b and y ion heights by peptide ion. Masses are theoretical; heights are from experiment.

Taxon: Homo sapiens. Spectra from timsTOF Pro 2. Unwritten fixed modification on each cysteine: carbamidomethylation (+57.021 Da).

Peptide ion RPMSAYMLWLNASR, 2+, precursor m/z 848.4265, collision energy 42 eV
* 472.2337[787] [b4]
* 543.2708[680] [b5]
* 706.3341[1000] [b6]
* 950.4587[803] [b8]
* 990.5189[598] [y8]
* 1136.5380[746] [b9]
* 1153.5823[74] [y9]
* 1224.6194[459] [y10]
* 1442.6919[164] [y12]
* 1521.7341[238] [b13]
* 1539.7446[254] [y13]

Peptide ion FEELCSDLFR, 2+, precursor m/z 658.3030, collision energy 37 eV
* 277.1183[307] [b2]
* 322.1874[47] [y2]
* 406.1609[191] [b3]
* 435.2714[39] [y3]
* 519.2449[63] [b4]
* 550.2984[274] [y4]
* 637.3304[249] [y5]
* 679.2756[28] [b5]
* 766.3076[49] [b6]
* 797.3610[668] [y6]
* 881.3345[51] [b7]
* 910.4451[1000] [y7]
* 1039.4877[945] [y8]
* 1168.5303[137] [y9]

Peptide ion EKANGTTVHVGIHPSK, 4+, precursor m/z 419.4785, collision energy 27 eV
* 234.1448[604] [y2]
* 258.1448[755] [b2]
* 331.1976[885] [y3]
* 369.2189[755] [y7²⁺]
* 437.7483[453] [y8²⁺]
* 468.2565[856] [y4]
* 487.2825[676] [y9²⁺]
* 500.2463[604] [b5]
* 537.8063[820] [y10²⁺]
* 547.7831[878] [b11²⁺]
* 581.3406[353] [y5]
* 588.3302[604] [y11²⁺]
* 601.2940[489] [b6]
* 616.8409[798] [y12²⁺]
* 638.3621[856] [y6]
* 673.8624[1000] [y13²⁺]
* 702.3417[446] [b7]
* 737.4304[619] [y7]
* 874.4894[503] [y8]
* 973.5578[288] [y9]
* 1545.8496[65] [y15]

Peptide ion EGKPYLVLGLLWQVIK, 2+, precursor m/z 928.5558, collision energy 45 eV
* 315.1663[1000] [b3]
* 359.2653[638] [y3]
* 412.2191[571] [b4]
* 487.3239[829] [y4]
* 575.2824[876] [b5]
* 673.4032[352] [y5]
* 688.3665[924] [b6]
* 786.4872[428] [y6]
* 787.4349[848] [b7]
* 899.5713[724] [y7]
* 900.5189[628] [b8]
* 956.5928[933] [y8]
* 957.5404[86] [b9]
* 1069.6769[390] [y9]
* 1070.6245[428] [b10]
* 1168.7452[933] [y10]
* 1183.7085[609] [b11]
* 1281.8293[229] [y11]
* 1369.7878[248] [b12]
* 1444.8926[457] [y12]
* 1541.9454[543] [y13]

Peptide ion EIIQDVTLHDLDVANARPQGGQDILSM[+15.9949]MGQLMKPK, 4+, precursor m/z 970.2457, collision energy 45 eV
* 243.1339[766] [b2]
* 356.2180[798] [b3]
* 372.2605[702] [y3]
* 484.2766[347] [b4]
* 503.3010[371] [y4]
* 540.2742[839] [y9²⁺]
* 583.7902[1000] [y10²⁺]
* 599.3035[693] [b5]
* 616.3851[427] [y5]
* 696.8742[573] [y12²⁺]
* 744.4437[363] [y6]
* 754.3877[500] [y13²⁺]
* 799.4196[371] [b7]
* 874.4467[855] [b16²⁺]
* 875.4384[597] [y16²⁺]
* 932.5056[573] [y8]
* 952.4973[661] [b17²⁺]
* 1049.5626[863] [b9]
* 1066.0447[831] [y19²⁺]
* 1079.5410[492] [y9]
* 1166.5730[734] [y10]
* 1243.6172[589] [b23²⁺]
* 1243.6375[798] [y23²⁺]
* 1279.6571[306] [y11]
* 1301.1509[557] [y24²⁺]
* 1357.6930[541] [y25²⁺]
* 1539.2551[613] [b28²⁺]
* 1692.8481[492] [y15]

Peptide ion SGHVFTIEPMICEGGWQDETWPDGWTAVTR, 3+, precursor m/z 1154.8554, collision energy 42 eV
* 276.1666[480] [y2]
* 375.2350[359] [y3]
* 381.1881[427] [b4]
* 446.2722[597] [y4]
* 484.7455[422] [b9²⁺]
* 501.7538[476] [y9²⁺]
* 528.2565[325] [b5]
* 547.3198[301] [y5]
* 550.2657[345] [b10²⁺]
* 594.7935[1000] [y10²⁺]
* 606.8077[553] [b11²⁺]
* 733.3992[219] [y6]
* 742.3882[384] [b7]
* 751.3444[354] [b13²⁺]
* 779.8550[480] [b14²⁺]
* 790.4206[146] [y7]
* 831.3813[393] [y14²⁺]
* 871.4308[476] [b8]
* 905.4476[364] [y8]
* 952.9318[685] [y16²⁺]
* 965.4348[379] [b17²⁺]
* 968.4836[160] [b9]
* 981.4424[573] [y17²⁺]
* 1002.5003[422] [y9]
* 1022.9482[335] [b18²⁺]
* 1087.4695[466] [b19²⁺]
* 1099.5240[160] [b10]
* 1125.9791[364] [y19²⁺]
* 1137.9934[408] [b20²⁺]
* 1188.5796[228] [y10]
* 1212.6082[296] [b11]
* 1231.0330[262] [b21²⁺]
* 1289.6273[417] [y11]
* 1296.5677[257] [y22²⁺]
* 1337.0729[520] [b23²⁺]
* 1361.0890[296] [y23²⁺]
* 1372.6388[665] [b12]
* 1418.6699[199] [y12]
* 1458.6233[408] [b25²⁺]
* 1509.1471[262] [b26²⁺]
* 1558.7029[189] [b14]

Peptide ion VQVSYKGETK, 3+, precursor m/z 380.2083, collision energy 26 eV
* 248.1605[242] [y2]
* 363.1951[265] [y6²⁺]
* 377.2031[167] [y3]
* 406.7111[638] [y7²⁺]
* 434.2245[997] [y4]
* 456.2453[465] [y8²⁺]
* 520.2745[262] [y9²⁺]
* 562.3195[1000] [y5]
* 725.3828[287] [y6]
* 812.4149[496] [y7]
* 891.4570[184] [b8]
* 911.4833[176] [y8]

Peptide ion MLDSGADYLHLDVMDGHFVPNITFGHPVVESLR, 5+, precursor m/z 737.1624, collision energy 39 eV
* 245.1318[243] [b2]
* 360.1588[173] [b3]
* 375.2350[480] [y3]
* 497.2774[407] [y9²⁺]
* 504.2776[383] [y4]
* 552.2449[313] [b10²⁺]
* 570.8116[380] [y10²⁺]
* 603.3461[293] [y5]
* 621.3355[430] [y11²⁺]
* 677.8775[473] [y12²⁺]
* 702.4145[646] [y6]
* 734.8990[303] [y13²⁺]
* 783.4254[483] [y14²⁺]
* 799.4672[1000] [y7]
* 832.9596[443] [y15²⁺]
* 906.4938[277] [y16²⁺]
* 935.9086[177] [b17²⁺]
* 936.5261[343] [y8]
* 975.0233[73] [y17²⁺]
* 993.5476[263] [y9]
* 1003.5340[353] [y18²⁺]
* 1009.4427[217] [b18²⁺]
* 1103.4827[163] [b10]
* 1126.5676[137] [y20²⁺]
* 1140.6160[227] [y10]
* 1176.1019[210] [y21²⁺]
* 1216.5667[30] [b11]
* 1241.6637[170] [y11]
* 1354.7478[173] [y12]
* 1430.6620[67] [b13]
* 1565.8435[30] [y14]

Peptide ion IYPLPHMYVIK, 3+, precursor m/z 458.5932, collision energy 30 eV
* 277.1547[918] [b2]
* 359.2653[845] [y3]
* 395.7177[1000] [y6²⁺]
* 444.2440[818] [y7²⁺]
* 522.3286[764] [y4]
* 549.3124[1000] [y9²⁺]
* 653.3691[727] [y5]
* 790.4280[618] [y6]
* 887.4808[491] [y7]
* 1000.5648[409] [y8]

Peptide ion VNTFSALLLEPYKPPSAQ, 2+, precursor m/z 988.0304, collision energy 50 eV
* 402.1983[374] [y4]
* 462.2347[508] [b4]
* 499.2511[908] [y5]
* 549.2667[369] [b5]
* 620.3038[431] [b6]
* 627.3461[415] [y6]
* 733.3879[144] [b7]
* 790.4094[220] [y7]
* 846.4720[195] [b8]
* 887.4622[1000] [y8]
* 959.5560[251] [b9]
* 1016.5048[923] [y9]
* 1088.5986[51] [b10]
* 1129.5887[497] [y10]
* 1242.6729[282] [y11]
* 1348.7147[205] [b12]
* 1426.7941[231] [y13]
* 1513.8260[205] [y14]